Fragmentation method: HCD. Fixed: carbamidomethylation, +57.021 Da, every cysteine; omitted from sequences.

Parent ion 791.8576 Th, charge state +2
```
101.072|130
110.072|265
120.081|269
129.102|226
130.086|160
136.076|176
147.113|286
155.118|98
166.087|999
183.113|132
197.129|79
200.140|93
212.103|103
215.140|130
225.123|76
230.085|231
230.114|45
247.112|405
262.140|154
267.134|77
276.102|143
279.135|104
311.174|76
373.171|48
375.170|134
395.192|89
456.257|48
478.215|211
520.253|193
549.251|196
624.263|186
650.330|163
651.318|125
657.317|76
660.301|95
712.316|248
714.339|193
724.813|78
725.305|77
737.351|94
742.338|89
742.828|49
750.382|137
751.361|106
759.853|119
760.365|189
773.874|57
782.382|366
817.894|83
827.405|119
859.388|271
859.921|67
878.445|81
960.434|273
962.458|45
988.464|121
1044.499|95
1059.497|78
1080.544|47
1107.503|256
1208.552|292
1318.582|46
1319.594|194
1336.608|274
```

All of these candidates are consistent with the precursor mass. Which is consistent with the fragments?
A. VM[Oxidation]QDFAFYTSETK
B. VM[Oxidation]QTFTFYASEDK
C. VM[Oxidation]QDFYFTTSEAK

B, namely VM[Oxidation]QTFTFYASEDK. The counts of b and y ions that match are 6 for A, 12 for B and 6 for C.

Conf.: 0.99
Fragment annotation: 101.072 Q immonium | 120.081 F immonium | 129.102 y1-H2O | 130.086 y1-NH3 | 136.076 Y immonium | 147.113 y1 | 183.113 b2-CH4SO | 212.103 int(QT-H2O) | 230.114 int(QT) | 247.112 b2 | 262.140 y2 | 276.102 int(M[Oxidation]Q) | 311.174 b3-CH4SO | 373.171 y3-H2O | 375.170 b3 | 478.215 y4 | 549.251 y5 | 660.301 y11-NH3++ | 712.316 y6 | 859.388 y7 | 960.434 y8 | 1107.503 y9 | 1208.552 y10 | 1319.594 y11-NH3 | 1336.608 y11